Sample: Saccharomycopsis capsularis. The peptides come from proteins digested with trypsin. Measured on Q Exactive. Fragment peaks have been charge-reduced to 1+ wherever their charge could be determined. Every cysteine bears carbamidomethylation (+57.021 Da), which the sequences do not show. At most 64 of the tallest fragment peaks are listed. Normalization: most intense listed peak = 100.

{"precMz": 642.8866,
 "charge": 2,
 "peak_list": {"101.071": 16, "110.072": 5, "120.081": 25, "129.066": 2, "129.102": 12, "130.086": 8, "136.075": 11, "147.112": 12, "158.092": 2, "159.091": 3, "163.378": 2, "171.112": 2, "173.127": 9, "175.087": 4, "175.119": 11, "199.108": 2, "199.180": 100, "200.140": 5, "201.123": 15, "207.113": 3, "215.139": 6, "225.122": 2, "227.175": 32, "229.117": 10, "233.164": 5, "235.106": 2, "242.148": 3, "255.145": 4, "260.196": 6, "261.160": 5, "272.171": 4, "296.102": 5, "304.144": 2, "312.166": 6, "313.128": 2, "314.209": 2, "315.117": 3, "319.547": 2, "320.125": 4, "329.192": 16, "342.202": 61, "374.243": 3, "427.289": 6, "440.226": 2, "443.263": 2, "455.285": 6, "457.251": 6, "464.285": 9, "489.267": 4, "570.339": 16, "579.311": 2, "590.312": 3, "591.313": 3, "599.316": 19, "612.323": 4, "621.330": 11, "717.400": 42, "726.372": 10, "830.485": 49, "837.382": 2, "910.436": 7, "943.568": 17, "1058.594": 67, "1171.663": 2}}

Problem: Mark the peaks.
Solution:
199.180: a2
1058.594: y9
342.202: b3
830.485: y7
717.400: y6
227.175: b2
120.081: imm F
943.568: y8
570.339: y5
101.071: imm Q
329.192: y3
201.123: internal-ID-CO
175.119: y1
229.117: internal-ID
427.289: a4
455.285: b4
312.166: y3-NH3
457.251: y4
233.164: internal-LF-CO
261.160: internal-LF
272.171: y2
489.267: internal-DILF
255.145: y2-NH3
242.148: internal-LQ
374.243: internal-ILF
314.209: a3
440.226: y4-NH3
158.092: y1-NH3

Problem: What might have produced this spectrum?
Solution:
  IIDILFLQGPR: 99%

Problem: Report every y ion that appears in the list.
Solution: y1, y2, y3, y4, y5, y6, y7, y8 and y9.

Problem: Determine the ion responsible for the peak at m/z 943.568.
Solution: m/z 943.568 is labelled y8, which refers to the last 8 residues (ILFLQGPR), charge 1+.

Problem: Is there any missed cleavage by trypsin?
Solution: Zero missed sites.